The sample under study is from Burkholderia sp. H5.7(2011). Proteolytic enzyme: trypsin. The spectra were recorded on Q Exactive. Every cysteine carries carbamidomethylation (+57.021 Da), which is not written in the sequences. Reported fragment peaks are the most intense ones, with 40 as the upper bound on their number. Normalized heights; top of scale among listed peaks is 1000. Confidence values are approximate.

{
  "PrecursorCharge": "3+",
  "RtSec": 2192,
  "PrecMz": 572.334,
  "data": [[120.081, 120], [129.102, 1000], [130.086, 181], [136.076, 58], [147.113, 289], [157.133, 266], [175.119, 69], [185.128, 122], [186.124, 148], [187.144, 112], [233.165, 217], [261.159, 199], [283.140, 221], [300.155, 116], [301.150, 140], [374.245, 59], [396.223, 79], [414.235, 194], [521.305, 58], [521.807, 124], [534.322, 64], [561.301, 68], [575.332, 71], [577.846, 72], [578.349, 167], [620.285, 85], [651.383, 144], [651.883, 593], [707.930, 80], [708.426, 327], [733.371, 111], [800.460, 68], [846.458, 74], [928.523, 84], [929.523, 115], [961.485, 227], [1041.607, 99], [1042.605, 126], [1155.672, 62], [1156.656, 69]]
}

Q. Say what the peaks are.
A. 147.113 [y(1)], 800.460 [y(7)], 928.523 [y(8)], 1041.607 [y(9)], 521.305 [y(9)^2+], 577.846 [y(10)^2+], 651.383 [y(11)^2+], 707.930 [y(12)^2+], 301.150 [b(3)], 414.235 [b(4)], 561.301 [b(5)], 129.102 [y(1)-18], 130.086 [y(1)-17], 283.140 [b(3)-18], 396.223 [b(4)-18], 374.245 [internal-IFI], 120.081 [imm(F)], 1042.605 [y(9) isotope]

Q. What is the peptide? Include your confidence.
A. {"DGKIFILQARPETVK": "99%"}
Apparently also in the isolation window: AIDLIDEAASK, 2+, precursor 573.31. Ions: 185.128 [b(2)], 300.155 [b(3)], 620.285 [y(6)], 733.371 [y(7)], 846.458 [y(8)], 961.485 [y(9)]